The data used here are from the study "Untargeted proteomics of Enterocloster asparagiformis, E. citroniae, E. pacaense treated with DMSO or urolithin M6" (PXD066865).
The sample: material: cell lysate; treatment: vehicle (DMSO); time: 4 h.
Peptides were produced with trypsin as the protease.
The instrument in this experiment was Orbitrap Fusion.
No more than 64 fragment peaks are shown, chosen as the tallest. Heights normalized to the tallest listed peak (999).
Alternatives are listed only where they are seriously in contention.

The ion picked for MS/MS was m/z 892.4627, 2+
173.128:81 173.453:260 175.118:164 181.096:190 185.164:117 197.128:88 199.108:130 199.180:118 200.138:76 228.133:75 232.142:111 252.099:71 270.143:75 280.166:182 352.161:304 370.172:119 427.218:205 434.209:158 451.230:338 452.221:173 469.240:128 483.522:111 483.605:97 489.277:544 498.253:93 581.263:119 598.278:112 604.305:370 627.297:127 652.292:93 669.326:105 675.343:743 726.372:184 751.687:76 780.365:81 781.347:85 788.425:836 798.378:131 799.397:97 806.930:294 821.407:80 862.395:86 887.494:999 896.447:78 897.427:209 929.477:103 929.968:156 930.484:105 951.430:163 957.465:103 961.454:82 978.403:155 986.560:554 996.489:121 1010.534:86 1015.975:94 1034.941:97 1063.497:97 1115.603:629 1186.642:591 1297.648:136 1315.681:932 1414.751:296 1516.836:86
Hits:
1) GNPTVEAEVVLADGTVGR | 99%
Modified residues: none
Molecular formula: C75H126N22O28
Calculated mass: 1782.9112 Da
Precursor error: -0.2 ppm
Explained intensity: 70%
Cleavages seen: 13 of 17
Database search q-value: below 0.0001
Protein: Enolase (eno, A0A3E2VNE7)
Position in protein: 19-36
Organism: Enterocloster citroniae
Residues whose order the peaks leave open: G1-N2, P3-T4, G14-V16
Annotated peaks: 175.118 is y1 | 181.096 is internal PT-H2O | 199.108 is internal PT | 232.142 is y2 | 252.099 is b3-NH3 | 352.161 is b4-H2O | 370.172 is b4 | 427.218 is internal PTVE | 451.230 is b5-H2O | 469.240 is b5 | 489.277 is y5 | 498.253 is internal PTVEA | 598.278 is b6 | 604.305 is y6 | 627.297 is internal PTVEAE | 652.292 is b7-NH3 | 669.326 is b7 | 675.343 is y7 | 788.425 is y8 | 806.930 is y16^2 | 887.494 is y9 | 897.427 is b9 | 986.560 is y10 | 996.489 is b10 | 1115.603 is y11 | 1186.642 is y12 | 1315.681 is y13 | 1414.751 is y14